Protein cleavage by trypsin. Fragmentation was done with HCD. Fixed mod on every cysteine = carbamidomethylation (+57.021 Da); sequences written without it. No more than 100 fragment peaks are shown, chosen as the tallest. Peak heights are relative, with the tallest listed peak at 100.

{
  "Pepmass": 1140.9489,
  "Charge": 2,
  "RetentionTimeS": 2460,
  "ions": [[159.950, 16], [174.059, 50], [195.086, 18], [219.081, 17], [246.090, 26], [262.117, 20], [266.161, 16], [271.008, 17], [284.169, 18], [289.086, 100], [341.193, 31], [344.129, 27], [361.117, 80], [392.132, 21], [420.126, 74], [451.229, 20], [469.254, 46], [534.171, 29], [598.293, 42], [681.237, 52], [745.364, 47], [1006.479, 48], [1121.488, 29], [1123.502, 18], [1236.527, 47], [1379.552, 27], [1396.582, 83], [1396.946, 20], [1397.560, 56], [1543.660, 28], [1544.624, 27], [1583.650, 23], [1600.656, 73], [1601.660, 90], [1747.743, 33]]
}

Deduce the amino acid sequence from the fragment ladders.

For precursor m/z 1140.9489 and charge 2+: neutral mass 2279.883 Da.

Reading the y ions from the C-terminus, with water plus a proton (19.018) as the start:
y2 284.169: +265.151 = a mass that would fit H + K
y3 341.193: +57.024 = G
y4 469.254: +128.061 = Q
y5 598.293: +129.039 = E
y6 745.364: +147.071 = F
y8 1006.479: +261.115 = a mass that would fit F + N
y9 1121.488: +115.009 = D
y10 1236.527: +115.039 = D
y? 1600.656: +364.129 = a stretch of undetermined residues
y? 1747.743: +147.087 = F
Gap from the last y ion to MH+: 533.15 = a stretch of undetermined residues

From the N-terminus, the b series, with one proton (1.007) as its origin:
b1 174.059: +173.052 = M with the terminal +42.01
b2 289.086: +115.027 = D
b3 420.126: +131.040 = M
b4 534.171: +114.045 = N
b5 681.237: +147.066 = F

So far the sequence reads [Acetyl]-MDMNF[gap 364.129]DD[gap 261.115]FEQG[gap 265.151], with masses in place of the unread parts.

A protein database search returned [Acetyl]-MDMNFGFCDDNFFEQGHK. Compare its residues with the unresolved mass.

GFC[Carbamidomethyl] accounts for the 364.129 gap (calc. 364.121).
NF accounts for the 261.115 gap (calc. 261.111).
HK accounts for the 265.151 gap (calc. 265.154).
The peptide's calculated mass is 2279.871 Da.

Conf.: 99%
Peak labels: 284.169 [y2], 341.193 [y3], 469.254 [y4], 598.293 [y5], 745.364 [y6], 1006.479 [y8], 1121.488 [y9], 1236.527 [y10], 1396.582 [y11], 1600.656 [y13], 1747.743 [y14], 174.059 [b1], 289.086 [b2], 420.126 [b3], 534.171 [b4], 681.237 [b5], 266.161 [y2-H2O], 1379.552 [y11-NH3], 1583.650 [y13-NH3], 392.132 [a3], 195.086 [internal GH], 246.090 [internal MN], 262.117 [internal NF], 361.117 [internal DMN], 1601.660 [y13 M+1]